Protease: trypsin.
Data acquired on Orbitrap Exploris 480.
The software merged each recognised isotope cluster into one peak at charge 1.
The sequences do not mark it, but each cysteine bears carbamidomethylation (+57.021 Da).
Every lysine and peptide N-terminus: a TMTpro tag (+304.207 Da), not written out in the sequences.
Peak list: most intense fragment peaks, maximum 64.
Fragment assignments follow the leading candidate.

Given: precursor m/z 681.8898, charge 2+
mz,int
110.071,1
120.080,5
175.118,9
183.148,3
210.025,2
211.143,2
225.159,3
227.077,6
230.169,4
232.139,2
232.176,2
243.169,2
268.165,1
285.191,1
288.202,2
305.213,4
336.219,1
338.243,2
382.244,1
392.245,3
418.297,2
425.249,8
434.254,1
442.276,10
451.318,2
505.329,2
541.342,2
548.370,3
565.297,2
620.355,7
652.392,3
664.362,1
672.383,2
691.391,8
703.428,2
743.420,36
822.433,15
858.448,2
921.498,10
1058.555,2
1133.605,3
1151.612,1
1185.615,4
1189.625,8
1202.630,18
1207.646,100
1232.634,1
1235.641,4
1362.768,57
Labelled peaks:
175.118	y1
232.139	y2
442.276	y4
541.342	y5
672.383	y6
743.420	y7
858.448	y8
392.245	b1
505.329	b2
620.355	b3
691.391	b4
822.433	b5
921.498	b6
425.249	y4-NH3
1362.768	precursor
268.165	PIG internal
305.213	tag ion
Candidate peptides: {"SIDAMVPIGR": "near certain, 99%"}
PTMs: only the fixed ones
Calculated mass: 1361.7662 Da
Mass error: -0.8 ppm
Neutral mass: 1361.765 Da